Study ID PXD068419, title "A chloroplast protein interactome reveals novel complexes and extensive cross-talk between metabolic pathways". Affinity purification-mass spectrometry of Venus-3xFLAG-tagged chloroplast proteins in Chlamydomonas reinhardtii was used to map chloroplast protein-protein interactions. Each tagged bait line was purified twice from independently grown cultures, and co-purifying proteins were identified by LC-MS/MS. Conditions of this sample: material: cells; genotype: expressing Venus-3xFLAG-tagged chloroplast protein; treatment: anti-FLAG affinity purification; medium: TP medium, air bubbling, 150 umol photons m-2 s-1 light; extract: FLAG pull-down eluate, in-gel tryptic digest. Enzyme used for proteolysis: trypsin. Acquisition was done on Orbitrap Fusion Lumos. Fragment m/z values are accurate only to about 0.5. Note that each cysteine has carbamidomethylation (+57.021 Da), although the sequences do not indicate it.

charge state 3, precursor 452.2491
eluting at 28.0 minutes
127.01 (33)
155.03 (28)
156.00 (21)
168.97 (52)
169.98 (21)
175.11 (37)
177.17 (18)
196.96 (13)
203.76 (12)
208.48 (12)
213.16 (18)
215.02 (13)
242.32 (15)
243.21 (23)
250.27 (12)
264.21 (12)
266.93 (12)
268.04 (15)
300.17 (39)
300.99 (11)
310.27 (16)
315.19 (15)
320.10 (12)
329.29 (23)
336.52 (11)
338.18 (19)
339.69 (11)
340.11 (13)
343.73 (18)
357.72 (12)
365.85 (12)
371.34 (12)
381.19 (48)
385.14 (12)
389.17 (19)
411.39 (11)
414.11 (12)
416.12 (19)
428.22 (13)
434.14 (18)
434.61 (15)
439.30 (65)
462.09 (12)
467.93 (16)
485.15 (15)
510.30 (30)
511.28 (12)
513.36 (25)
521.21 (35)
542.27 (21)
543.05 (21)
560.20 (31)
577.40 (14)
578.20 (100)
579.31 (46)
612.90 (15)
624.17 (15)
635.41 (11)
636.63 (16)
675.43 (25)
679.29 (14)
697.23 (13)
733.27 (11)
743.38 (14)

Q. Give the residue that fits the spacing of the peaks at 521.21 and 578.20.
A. Between the peaks lies a gap of 56.99, matching glycine (G), for which the residue mass is 57.02.

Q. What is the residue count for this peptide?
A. A total of 14 residues.

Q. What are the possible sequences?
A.
1) APVLEIGPGSSTAR (99%)

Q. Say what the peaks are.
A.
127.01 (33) [?]
155.03 (28) [?]
156.00 (21) [?]
168.97 (52) [b2]
169.98 (21) [?]
175.11 (37) [y1]
177.17 (18) [?]
196.96 (13) [?]
203.76 (12) [?]
208.48 (12) [?]
213.16 (18) [?]
215.02 (13) [?]
242.32 (15) [?]
243.21 (23) [?]
250.27 (12) [?]
264.21 (12) [?]
266.93 (12) [?]
268.04 (15) [b3]
300.17 (39) [?]
300.99 (11) [?]
310.27 (16) [?]
315.19 (15) [?]
320.10 (12) [?]
329.29 (23) [?]
336.52 (11) [?]
338.18 (19) [y7^2]
339.69 (11) [?]
340.11 (13) [?]
343.73 (18) [?]
357.72 (12) [?]
365.85 (12) [?]
371.34 (12) [?]
381.19 (48) [b4]
385.14 (12) [?]
389.17 (19) [b8^2]
411.39 (11) [?]
414.11 (12) [?]
416.12 (19) [?]
428.22 (13) [?]
434.14 (18) [y4]
434.61 (15) [?]
439.30 (65) [?]
462.09 (12) [?]
467.93 (16) [?]
485.15 (15) [?]
510.30 (30) [b5]
511.28 (12) [b5 isotope]
513.36 (25) [?]
521.21 (35) [y5]
542.27 (21) [?]
543.05 (21) [?]
560.20 (31) [y6-18]
577.40 (14) [?]
578.20 (100) [y6]
579.31 (46) [y6 isotope]
612.90 (15) [?]
624.17 (15) [?]
635.41 (11) [?]
636.63 (16) [?]
675.43 (25) [?]
679.29 (14) [?]
697.23 (13) [?]
733.27 (11) [?]
743.38 (14) [?]

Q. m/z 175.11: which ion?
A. Ion: y1. m/z: 175.11. Corresponds to the last residue (R), charge 1+.

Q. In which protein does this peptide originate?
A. Lipoxygenase (CHLRE_12g512300v5, A0A2K3D2I6), residues 131 to 144.